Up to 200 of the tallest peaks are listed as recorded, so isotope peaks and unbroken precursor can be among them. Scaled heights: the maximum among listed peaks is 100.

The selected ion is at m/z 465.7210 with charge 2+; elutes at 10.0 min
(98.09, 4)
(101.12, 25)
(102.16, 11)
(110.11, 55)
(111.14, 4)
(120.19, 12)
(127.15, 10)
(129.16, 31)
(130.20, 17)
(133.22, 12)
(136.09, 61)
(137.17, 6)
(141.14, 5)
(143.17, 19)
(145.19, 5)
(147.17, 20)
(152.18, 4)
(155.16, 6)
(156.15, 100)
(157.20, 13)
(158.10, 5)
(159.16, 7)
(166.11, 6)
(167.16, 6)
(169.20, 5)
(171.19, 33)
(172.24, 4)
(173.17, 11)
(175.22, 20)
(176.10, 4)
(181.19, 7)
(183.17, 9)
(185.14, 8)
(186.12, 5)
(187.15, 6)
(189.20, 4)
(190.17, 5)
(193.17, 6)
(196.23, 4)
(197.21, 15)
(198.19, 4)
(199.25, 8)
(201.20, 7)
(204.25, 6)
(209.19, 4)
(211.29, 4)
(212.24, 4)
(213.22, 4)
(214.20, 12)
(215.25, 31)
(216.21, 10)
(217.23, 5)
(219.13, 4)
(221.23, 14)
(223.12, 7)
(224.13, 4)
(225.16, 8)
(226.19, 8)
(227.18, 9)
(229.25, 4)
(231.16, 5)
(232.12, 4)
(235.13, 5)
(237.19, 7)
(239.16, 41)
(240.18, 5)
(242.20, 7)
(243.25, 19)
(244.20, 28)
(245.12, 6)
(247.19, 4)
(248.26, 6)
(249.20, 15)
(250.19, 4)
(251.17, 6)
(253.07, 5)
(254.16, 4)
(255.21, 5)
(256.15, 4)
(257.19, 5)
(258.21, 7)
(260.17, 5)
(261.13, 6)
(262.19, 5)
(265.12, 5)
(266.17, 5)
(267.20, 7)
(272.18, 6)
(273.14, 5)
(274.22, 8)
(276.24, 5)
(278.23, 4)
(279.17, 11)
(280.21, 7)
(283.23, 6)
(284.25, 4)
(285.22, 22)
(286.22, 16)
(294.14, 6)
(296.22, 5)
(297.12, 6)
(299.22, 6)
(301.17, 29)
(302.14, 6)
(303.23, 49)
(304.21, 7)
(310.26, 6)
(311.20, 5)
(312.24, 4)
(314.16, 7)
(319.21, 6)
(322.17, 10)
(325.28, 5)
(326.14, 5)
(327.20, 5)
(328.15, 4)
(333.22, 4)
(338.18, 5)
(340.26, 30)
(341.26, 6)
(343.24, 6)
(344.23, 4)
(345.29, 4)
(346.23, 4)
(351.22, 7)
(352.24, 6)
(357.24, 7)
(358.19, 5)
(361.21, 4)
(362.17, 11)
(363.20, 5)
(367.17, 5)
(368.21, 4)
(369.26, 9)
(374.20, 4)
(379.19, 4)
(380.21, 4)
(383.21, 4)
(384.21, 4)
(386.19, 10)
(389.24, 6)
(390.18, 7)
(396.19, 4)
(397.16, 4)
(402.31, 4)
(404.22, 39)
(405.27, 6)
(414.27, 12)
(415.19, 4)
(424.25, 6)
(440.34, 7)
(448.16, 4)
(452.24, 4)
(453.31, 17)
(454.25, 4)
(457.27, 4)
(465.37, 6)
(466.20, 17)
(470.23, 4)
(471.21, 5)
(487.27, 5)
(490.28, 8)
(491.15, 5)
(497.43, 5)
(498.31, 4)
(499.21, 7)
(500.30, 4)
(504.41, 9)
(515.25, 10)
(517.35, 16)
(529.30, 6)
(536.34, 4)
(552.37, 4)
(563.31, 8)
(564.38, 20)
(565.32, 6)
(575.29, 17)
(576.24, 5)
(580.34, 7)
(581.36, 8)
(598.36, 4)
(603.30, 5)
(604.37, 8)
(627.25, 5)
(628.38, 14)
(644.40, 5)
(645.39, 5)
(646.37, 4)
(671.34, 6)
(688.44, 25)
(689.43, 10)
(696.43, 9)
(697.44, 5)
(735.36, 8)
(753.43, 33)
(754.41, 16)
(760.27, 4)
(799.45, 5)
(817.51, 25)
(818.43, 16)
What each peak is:
156.15 y1
303.23 y2
404.22 y3
517.35 y4
817.51 y7
171.19 b2
286.22 b3
414.27 b4
628.38 b6
143.17 a2
258.21 a3
110.11 Imm-H
405.27 y3 M+1
415.19 b4 M+1
818.43 y7 M+1
Possible identities: {"IGDQLTM(+15.99)H": 0.99}
PTMs: oxidation on M7 | Calculated mass: 929.4277 Da | Mass error: -0.2 ppm | Cleavages seen: 7 of 7 | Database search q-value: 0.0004 | Taxon: Apis mellifera | Peptide ends: one end was not made by the enzyme

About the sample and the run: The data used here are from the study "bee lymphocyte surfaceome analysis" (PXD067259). The sample analysed here came from Apis mellifera. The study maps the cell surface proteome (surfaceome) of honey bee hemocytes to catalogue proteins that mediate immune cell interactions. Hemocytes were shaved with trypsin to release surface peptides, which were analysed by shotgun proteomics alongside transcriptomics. Sample details: material: hemocytes; extract: cell-surface tryptic shaving peptides. For digestion, trypsin was used. Which instrument and fragmentation? Orbitrap Exploris 240 and HCD. Fragment tolerance: 0.5 m/z.